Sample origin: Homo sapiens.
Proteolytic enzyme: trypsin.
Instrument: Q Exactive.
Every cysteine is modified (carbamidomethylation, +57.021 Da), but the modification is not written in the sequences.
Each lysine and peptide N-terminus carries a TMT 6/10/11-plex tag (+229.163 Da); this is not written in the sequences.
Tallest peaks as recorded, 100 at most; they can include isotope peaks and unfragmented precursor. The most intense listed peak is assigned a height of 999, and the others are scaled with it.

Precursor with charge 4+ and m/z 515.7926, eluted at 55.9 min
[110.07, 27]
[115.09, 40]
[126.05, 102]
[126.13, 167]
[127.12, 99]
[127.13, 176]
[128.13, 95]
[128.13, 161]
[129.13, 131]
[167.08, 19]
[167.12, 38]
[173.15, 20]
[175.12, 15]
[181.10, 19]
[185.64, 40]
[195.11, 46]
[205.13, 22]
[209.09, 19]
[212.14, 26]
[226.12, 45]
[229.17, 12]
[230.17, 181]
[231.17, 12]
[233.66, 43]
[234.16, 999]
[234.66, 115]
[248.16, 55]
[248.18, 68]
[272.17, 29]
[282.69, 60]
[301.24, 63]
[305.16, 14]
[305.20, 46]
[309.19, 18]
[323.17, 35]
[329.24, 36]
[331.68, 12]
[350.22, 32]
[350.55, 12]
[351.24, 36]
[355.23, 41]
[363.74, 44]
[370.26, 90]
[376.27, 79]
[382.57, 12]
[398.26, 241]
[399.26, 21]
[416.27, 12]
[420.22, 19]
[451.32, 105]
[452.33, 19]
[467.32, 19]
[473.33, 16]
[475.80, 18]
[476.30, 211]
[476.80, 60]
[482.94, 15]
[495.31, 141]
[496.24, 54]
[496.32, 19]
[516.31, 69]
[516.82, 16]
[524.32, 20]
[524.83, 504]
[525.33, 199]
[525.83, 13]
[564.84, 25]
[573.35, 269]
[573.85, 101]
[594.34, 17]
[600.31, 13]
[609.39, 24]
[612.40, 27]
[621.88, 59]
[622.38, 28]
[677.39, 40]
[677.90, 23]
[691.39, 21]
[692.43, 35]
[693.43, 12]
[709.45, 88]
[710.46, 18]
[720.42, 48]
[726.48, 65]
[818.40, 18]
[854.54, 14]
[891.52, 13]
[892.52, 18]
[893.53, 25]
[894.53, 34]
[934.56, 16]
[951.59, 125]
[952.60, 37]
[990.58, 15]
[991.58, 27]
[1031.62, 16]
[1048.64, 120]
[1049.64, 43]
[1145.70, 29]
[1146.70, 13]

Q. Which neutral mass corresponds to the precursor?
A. 2059.141 Da, calculated as (m/z − 1.00728) × 4.

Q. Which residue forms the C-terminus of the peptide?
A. Lysine (K)

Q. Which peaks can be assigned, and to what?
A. y1 = 376.27, y4 = 726.48, y4²⁺ = 363.74, y5 = 854.54, y6 = 951.59, y6²⁺ = 476.30, y7 = 1048.64, y7²⁺ = 524.83, y7³⁺ = 350.22, y8 = 1145.70, y8²⁺ = 573.35, y8³⁺ = 382.57, y9²⁺ = 621.88, b1 = 329.24, b2 = 496.24, b5 = 818.40, y3-NH3 = 612.40, y4-NH3 = 709.45, y4-NH3²⁺ = 355.23, y6-NH3 = 934.56, y7-NH3 = 1031.62, y8-NH3²⁺ = 564.84, y10-NH3²⁺ = 677.39, b2-H3PO4 = 398.26, b3-H3PO4 = 495.31, b5-H3PO4 = 720.42, a1 = 301.24, int PP-CO = 167.12, int PP = 195.11, int PQ = 226.12, int PPQ = 323.17, int PPQP = 420.22, tag ion = 230.17, reporter = 126.13, reporter = 127.12, reporter = 127.13, reporter = 128.13, reporter = 128.13, reporter = 129.13, tag ion M+1 = 231.17, y7³⁺ M+1 = 350.55, b2-H3PO4 M+1 = 399.26, y6²⁺ M+1 = 476.80, b3-H3PO4 M+1 = 496.32, y7²⁺ M+1 = 525.33, y7²⁺ M+2 = 525.83, y8²⁺ M+1 = 573.85, y9²⁺ M+1 = 622.38, y10-NH3²⁺ M+1 = 677.90, y4-NH3 M+1 = 710.46, y6 M+1 = 952.60, y7 M+1 = 1049.64, y8 M+1 = 1146.70

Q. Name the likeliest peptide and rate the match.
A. VS[Phospho]PPQPPPPQPPRK
Estimated confidence: confident, 99%

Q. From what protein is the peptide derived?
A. Isoform 5 of Splicing factor 1 (SF1, Q15637-5), residues 111 to 124.

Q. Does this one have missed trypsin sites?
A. No cut occurred after R13, so the count is 1.